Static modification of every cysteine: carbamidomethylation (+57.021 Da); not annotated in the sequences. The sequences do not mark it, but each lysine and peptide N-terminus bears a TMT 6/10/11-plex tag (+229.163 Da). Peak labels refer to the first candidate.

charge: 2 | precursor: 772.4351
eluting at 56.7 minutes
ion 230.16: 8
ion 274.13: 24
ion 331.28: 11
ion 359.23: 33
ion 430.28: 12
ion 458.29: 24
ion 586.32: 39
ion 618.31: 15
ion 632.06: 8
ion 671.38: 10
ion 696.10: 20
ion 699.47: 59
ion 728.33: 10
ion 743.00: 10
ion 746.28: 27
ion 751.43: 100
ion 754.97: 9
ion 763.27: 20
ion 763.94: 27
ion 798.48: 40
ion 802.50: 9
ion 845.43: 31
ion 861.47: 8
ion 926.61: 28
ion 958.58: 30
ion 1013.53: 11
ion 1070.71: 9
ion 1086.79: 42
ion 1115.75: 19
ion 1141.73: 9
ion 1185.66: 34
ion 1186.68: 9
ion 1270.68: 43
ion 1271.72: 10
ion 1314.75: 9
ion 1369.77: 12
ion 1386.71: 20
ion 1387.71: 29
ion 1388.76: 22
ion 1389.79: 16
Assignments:
274.13 → y2 +VR
618.31 → y6
746.28 → y7 +Q
845.43 → y8 +V
958.58 → y9 +L
1086.79 → y10 +Q
1185.66 → y11 +V
359.23 → b1 +Q[Deamidated]
458.29 → b2 +V
586.32 → b3 +Q
699.47 → b4 +L
798.48 → b5 +V
926.61 → b6 +Q
1013.53 → b7 +S
1070.71 → b8 +G
1141.73 → b9 +A
1270.68 → b10 +E
1369.77 → b11 +V
728.33 → y7-H2O
331.28 → a1
430.28 → a2
671.38 → a4
763.27 → p-H2O++
1186.68 → y11 M+1
1271.72 → b10 M+1
Hits: {"Q[Deamidated]VQLVQSGAEVR": "99%"}
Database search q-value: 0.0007; Species: Homo sapiens; Neutral mass: 1542.856 Da

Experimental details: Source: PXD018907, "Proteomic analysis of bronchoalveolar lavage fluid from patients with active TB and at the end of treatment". This sample is of Homo sapiens origin. Experimental condition: material: bronchoalveolar lavage fluid supernatant; mixed groups: active TB pretreatment and end of treatment in one TMT set; extract: albumin and IgG depleted, C18 StageTip fractionated peptides; fraction: fraction 3. The proteins were cleaved with trypsin. Which instrument and fragmentation? Orbitrap Fusion Lumos and CID. Fragment masses are of low resolution, good to about 0.5 m/z.